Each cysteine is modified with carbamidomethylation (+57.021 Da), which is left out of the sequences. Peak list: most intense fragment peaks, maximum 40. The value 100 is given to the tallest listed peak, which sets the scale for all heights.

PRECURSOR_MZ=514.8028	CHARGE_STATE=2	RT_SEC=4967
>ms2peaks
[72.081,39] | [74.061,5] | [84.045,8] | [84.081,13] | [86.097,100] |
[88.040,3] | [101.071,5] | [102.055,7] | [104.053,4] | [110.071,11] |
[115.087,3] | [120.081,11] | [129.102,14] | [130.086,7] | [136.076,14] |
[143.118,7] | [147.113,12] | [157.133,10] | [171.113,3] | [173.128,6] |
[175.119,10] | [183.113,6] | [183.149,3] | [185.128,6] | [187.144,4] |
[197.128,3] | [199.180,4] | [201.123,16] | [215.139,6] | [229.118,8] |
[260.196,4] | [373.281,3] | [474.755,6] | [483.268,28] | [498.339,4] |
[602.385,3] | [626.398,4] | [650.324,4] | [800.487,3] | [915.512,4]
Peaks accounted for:
84.045 imm E-H2O
84.081 imm K-NH3
86.097 imm L/I
88.040 imm D
102.055 imm E
129.102 y1-H2O
130.086 y1-NH3
147.113 y1
201.123 a2
229.118 b2
260.196 y2
373.281 y3
800.487 y7
915.512 y8
Best hit: LDENLALLK
How sure: 99%
Modified residues: none | Molecular formula: C46H81N11O15 | Explained intensity: 49% | Bond coverage: 5 of 8 | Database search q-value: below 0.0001 | From protein: Dynactin subunit 1 (DCTN1, A0A671VQY2) | Neutral mass: 1027.591 Da | Order taken from the database: E3-A6

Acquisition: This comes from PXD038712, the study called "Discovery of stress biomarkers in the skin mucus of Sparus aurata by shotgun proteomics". This one is from Sparus aurata. Recorded for this sample: material: skin mucus; treatment: hypoxia. Proteolysis: trypsin. Analysis was carried out on Q Exactive.